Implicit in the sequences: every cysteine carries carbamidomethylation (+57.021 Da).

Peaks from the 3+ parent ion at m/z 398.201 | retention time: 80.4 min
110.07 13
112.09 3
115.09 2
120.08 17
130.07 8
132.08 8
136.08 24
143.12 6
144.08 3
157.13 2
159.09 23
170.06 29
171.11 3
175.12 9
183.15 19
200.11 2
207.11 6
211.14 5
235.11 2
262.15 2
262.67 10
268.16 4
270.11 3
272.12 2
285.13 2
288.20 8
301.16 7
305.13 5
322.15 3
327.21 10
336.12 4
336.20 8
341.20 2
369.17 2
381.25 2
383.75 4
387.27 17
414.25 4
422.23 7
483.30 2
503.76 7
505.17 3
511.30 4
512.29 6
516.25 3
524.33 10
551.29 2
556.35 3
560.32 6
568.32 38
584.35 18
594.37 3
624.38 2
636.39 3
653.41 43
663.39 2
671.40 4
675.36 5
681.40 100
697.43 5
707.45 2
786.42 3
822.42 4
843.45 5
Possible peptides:
1) WYGDFHVLR | high, 99%
Elemental formula: C58H77N15O13
Calculated mass: 1191.5825 Da
Matched intensity: 30%
Bond coverage: 8 of 8
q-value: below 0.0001
Observed mass: 1191.581 Da
Residues the ladder does not order: none
Annotation:
  175.12 y_1
  288.20 y_2
  387.27 y_3
  524.33 y_4
  262.67 y_4(2+)
  671.40 y_5
  336.20 y_5(2+)
  786.42 y_6
  843.45 y_7
  422.23 y_7(2+)
  503.76 y_8(2+)
  322.15 a_2
  336.12 internal YGD
  110.07 imm H
  112.09 imm R-17
  120.08 imm F
  136.08 imm Y
  159.09 imm W

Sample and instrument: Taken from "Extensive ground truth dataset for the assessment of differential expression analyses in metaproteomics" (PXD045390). Peptides were produced with trypsin as the protease. Measured on Orbitrap Exploris 480 (HCD).